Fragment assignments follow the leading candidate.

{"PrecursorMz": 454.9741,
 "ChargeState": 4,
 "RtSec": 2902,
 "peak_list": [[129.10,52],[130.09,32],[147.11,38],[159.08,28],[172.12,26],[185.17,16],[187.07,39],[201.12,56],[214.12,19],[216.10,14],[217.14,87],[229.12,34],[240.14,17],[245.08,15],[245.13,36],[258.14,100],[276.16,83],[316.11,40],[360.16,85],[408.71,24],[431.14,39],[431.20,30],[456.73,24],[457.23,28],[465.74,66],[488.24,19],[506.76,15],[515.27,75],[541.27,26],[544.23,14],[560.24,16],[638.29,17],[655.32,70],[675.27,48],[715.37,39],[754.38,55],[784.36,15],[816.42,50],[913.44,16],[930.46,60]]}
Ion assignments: 129.10 = y1-18, 130.09 = y1-17, 147.11 = y1, 159.08 = internal DA-28, 187.07 = internal DA, 201.12 = internal LD-28, 214.12 = internal VN, 216.10 = internal NT, 217.14 = a2, 229.12 = internal LD, 245.08 = internal ED, 245.13 = b2, 258.14 = y2-18, 276.16 = y2, 316.11 = internal DAE, 360.16 = b3, 408.71 = y7(2+), 431.14 = internal DAED, 431.20 = b4, 456.73 = y8-18(2+), 457.23 = y8-17(2+), 465.74 = y8(2+), 488.24 = y4, 506.76 = y9-17(2+), 515.27 = y9(2+), 560.24 = b5, 675.27 = b6, 715.37 = y6, 816.42 = y7, 913.44 = y8-17, 930.46 = y8
Assignment: MLDAEDIVNTARPDEK - 0.99
Mass error: +0.0 ppm
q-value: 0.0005
Measured neutral mass: 1815.867 Da

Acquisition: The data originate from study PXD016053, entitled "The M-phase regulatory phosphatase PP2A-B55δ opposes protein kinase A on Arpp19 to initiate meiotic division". Organism: Xenopus laevis. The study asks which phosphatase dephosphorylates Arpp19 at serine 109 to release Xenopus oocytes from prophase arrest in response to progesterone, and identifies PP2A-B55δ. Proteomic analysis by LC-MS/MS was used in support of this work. Digest: trypsin. Measured on Q Exactive Plus.